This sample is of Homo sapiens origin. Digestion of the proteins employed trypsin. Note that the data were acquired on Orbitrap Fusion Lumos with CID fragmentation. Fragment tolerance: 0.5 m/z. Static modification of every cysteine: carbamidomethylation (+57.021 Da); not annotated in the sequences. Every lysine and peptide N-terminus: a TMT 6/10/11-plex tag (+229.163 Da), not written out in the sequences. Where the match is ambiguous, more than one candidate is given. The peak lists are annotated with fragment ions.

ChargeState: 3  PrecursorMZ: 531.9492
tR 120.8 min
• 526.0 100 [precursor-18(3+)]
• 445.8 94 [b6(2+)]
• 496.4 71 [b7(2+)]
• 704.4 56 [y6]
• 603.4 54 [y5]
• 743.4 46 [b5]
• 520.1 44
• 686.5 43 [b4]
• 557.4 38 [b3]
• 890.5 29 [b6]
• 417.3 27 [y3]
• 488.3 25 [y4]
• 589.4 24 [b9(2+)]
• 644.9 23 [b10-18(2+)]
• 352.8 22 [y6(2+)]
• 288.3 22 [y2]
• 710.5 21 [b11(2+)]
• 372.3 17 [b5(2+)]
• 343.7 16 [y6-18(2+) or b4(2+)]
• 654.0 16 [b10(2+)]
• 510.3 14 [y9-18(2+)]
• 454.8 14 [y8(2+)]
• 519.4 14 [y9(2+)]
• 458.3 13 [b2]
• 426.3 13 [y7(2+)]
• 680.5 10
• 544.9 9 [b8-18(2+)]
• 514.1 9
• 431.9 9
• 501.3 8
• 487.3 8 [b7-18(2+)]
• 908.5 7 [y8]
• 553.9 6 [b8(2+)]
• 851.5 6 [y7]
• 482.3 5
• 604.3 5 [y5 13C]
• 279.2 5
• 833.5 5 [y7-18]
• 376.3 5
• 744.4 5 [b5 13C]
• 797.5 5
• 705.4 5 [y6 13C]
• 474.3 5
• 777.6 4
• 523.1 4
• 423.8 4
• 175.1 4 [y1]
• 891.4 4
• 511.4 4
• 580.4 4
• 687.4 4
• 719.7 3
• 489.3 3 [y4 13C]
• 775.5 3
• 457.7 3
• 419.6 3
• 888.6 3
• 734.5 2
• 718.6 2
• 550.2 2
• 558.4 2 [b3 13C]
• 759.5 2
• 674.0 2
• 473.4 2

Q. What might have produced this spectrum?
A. DLVEGFTDAEIR (confidence 0.99)

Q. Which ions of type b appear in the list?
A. b2, b3, b4, b5, b6, b7, b8, b9, b10 and b11.

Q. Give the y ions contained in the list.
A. y1, y2, y3, y4, y5, y6, y7, y8 and y9.

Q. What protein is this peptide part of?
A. Chromodomain-helicase-DNA-binding protein 2 (CHD2, O14647), residues 1126 to 1137.